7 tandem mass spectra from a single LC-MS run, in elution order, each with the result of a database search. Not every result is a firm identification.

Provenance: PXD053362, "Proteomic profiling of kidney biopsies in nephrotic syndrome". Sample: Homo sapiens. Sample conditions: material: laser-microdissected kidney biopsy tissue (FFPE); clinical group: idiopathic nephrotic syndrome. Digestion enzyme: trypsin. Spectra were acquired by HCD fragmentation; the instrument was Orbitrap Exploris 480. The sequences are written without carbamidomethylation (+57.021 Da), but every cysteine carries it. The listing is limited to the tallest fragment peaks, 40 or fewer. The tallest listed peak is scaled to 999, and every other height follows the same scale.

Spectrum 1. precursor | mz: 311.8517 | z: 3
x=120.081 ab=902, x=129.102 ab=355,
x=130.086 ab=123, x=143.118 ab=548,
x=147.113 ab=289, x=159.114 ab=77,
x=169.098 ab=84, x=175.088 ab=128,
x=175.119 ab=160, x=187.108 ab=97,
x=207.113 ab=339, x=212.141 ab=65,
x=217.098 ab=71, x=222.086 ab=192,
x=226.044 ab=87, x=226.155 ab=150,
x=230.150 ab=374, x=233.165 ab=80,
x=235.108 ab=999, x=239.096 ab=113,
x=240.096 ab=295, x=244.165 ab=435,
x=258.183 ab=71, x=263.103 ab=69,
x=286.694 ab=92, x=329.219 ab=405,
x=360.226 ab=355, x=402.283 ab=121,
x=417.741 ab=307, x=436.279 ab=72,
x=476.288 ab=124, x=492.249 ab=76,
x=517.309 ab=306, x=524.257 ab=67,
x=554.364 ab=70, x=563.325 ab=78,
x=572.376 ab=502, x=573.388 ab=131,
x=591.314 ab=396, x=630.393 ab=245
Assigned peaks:
147.11 y1 +K
244.17 y2 +P
572.38 y5 +SK(+14.02)V
286.69 y5^2
360.23 y6^2 +F
417.74 y7^2 +D
591.31 b5
129.10 y1-18
130.09 y1-17
226.16 y2-18
554.36 y5-18
187.11 a2
329.22 internal SK(+14.02)V
476.29 internal FSK(+14.02)V
492.25 internal DFSK(+14.02)
120.08 immonium F
Interpretation: VDFSK(+14.02)VPK, probability 0.85; or something unlisted, probability 0.15

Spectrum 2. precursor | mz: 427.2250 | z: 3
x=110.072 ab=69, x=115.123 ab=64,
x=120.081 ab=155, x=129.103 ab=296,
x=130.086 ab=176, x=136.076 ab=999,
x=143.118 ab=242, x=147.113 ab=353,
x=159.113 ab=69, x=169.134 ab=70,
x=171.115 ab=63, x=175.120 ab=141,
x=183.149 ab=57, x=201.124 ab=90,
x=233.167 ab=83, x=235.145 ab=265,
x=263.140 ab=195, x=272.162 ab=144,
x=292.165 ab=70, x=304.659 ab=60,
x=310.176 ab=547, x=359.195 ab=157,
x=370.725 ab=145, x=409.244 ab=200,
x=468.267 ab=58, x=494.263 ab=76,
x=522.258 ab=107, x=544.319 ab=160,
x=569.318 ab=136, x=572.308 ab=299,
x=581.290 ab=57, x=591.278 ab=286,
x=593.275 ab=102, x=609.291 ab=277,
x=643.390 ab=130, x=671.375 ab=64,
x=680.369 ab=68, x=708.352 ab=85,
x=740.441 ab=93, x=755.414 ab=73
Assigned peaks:
147.11 y1 +K
310.18 y2 +Y
409.24 y3 +V
572.31 y4 +Y
671.38 y5 +V
272.16 b2 +K(+14.02)E
359.20 b3 +S
522.26 b4 +Y
609.29 b5 +S
708.35 b6 +V
129.10 y1-18
130.09 y1-17
292.17 y2-18
591.28 b5-18
115.12 a1
494.26 a4
581.29 a5
235.15 internal VY-28
263.14 internal VY
136.08 immonium Y
Interpretation: K(+14.02)ESYSVYVYK, probability 0.85; or KE(+14.02)SYSVYVYK, probability 0.05
The site of the modification is ambiguous.

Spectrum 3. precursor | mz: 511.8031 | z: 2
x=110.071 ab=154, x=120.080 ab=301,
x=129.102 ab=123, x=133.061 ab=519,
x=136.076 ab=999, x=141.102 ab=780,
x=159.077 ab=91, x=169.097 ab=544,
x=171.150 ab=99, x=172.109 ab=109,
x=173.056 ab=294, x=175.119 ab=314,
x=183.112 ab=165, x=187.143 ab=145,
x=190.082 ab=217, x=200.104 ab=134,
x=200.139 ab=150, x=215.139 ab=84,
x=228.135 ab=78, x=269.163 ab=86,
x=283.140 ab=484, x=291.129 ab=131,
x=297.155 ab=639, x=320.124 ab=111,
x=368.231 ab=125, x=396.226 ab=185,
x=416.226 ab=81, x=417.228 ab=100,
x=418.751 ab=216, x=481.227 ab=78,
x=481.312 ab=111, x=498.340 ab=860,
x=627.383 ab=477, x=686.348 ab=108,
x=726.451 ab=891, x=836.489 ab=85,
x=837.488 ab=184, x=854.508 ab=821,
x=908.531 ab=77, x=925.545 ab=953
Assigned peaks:
175.12 y1 +R
498.34 y4 +PLL
627.38 y5 +E
726.45 y6 +V
854.51 y7 +Q
925.55 y8 +A
169.10 b2 +PA
297.16 b3 +Q
396.23 b4 +V
481.31 y4-17
837.49 y7-17
418.75 y7-18^2
141.10 a2
269.16 a3
368.23 a4
172.11 internal AQ-28
200.10 internal AQ
200.14 internal QV-28
228.14 internal QV
Interpretation: PAQVEPLLR, probability 0.99

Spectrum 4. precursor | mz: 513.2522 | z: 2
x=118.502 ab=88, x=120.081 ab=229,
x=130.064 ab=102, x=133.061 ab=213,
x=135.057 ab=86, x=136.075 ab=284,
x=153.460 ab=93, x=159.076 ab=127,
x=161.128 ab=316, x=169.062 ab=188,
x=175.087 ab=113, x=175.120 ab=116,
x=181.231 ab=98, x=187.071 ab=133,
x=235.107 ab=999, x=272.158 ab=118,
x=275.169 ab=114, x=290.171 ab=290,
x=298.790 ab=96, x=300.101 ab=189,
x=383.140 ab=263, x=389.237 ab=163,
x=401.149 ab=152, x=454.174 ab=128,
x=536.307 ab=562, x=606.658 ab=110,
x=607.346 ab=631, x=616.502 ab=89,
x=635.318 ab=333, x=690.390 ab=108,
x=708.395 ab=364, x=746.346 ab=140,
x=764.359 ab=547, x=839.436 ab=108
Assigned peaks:
161.13 y1 +K(+14.02)
290.17 y2 +E
389.24 y3 +V
536.31 y4 +F
607.35 y5 +A
708.40 y6 +T
839.44 y7 +M
187.07 b2 +EG
272.16 y2-18
690.39 y6-18
169.06 b2-18
300.10 b3-18
401.15 b4-18
159.08 a2
120.08 immonium F
Interpretation: EGMTAFVEK(+14.02), probability 0.80; or EGMTAFVE(+14.02)K, probability 0.10
The site of the modification is ambiguous.

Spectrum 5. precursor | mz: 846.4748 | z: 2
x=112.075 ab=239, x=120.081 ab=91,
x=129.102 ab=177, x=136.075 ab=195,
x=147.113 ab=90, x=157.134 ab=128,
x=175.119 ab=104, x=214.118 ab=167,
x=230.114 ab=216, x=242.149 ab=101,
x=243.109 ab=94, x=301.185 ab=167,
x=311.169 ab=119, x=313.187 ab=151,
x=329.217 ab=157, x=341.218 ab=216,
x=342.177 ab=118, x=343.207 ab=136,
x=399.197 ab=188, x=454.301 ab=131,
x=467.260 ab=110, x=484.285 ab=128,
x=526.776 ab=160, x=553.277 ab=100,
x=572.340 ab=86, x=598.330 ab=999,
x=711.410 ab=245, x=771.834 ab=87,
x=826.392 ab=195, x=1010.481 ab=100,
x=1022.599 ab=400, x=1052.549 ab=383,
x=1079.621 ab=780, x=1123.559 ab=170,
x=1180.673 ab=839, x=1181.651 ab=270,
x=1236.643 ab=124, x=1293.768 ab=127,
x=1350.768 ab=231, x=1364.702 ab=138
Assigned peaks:
175.12 y1 +R
343.21 y3 +PA
598.33 y6 +PGT
711.41 y7 +L
1022.60 y10 +PTL
1079.62 y11 +G
1180.67 y12 +T
1293.77 y13 +L
1350.77 y14 +G
214.12 b2 +K(+27.99)G
342.18 b3 +Q
399.20 b4 +G
129.10 a1
243.11 internal GQG
Interpretation: K(+27.99)GQGLTGPTLLPGTPAR, probability 0.90

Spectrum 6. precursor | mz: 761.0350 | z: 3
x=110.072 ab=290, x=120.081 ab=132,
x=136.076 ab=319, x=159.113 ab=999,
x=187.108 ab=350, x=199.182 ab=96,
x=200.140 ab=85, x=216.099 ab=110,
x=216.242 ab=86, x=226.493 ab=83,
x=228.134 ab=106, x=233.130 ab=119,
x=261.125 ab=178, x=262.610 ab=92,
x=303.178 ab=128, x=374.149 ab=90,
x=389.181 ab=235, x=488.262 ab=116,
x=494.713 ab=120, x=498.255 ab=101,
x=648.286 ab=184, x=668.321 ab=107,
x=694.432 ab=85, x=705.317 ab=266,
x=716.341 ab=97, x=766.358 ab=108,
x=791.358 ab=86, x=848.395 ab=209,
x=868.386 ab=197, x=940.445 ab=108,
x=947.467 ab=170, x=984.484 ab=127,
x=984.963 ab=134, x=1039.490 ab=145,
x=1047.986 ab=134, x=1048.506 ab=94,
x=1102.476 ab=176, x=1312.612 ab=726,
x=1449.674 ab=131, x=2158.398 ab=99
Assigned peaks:
303.18 y2 +QR
648.29 y5 +SEE
705.32 y6 +G
868.39 y7 +Y
1102.48 y9 +YA
1312.61 y11 +PI
1449.67 y12 +H
940.45 y16^2
1047.99 y18^2 +QS
187.11 b2 +SV
716.34 y12-18^2
1039.49 y18-17^2
1048.51 b10-18
159.11 a2
200.14 internal VQ-28
216.10 internal QS
228.13 internal VQ
110.07 immonium H
136.08 immonium Y
Interpretation: SVQSSLVMHPIYAYGSEEQR, probability 0.90

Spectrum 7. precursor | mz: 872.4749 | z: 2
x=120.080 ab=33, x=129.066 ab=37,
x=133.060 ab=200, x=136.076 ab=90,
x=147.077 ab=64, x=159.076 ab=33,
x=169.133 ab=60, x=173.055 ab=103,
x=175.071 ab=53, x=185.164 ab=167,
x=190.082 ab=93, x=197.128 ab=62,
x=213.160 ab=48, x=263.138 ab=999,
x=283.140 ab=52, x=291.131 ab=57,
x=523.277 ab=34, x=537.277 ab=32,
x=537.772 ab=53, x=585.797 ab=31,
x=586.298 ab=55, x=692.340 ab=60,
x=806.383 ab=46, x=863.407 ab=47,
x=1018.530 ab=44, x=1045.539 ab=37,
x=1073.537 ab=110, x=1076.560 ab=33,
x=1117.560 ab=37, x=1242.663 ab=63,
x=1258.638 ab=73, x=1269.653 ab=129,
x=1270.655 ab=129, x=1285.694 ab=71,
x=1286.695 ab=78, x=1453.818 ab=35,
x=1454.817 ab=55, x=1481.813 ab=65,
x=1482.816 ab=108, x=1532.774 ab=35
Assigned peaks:
263.14 y2 +PF
213.16 b2 +VI
1018.53 b9
1285.69 b12 +GPL
1481.81 b14 +PV
185.16 a2
1453.82 a14
692.34 internal PSQEHL
120.08 immonium F
1286.70 b12 M+1
1454.82 a14 M+1
1482.82 b14 M+1
Interpretation: VIPSQEHLNGPLPVPF, probability 0.70; or something unlisted, probability 0.30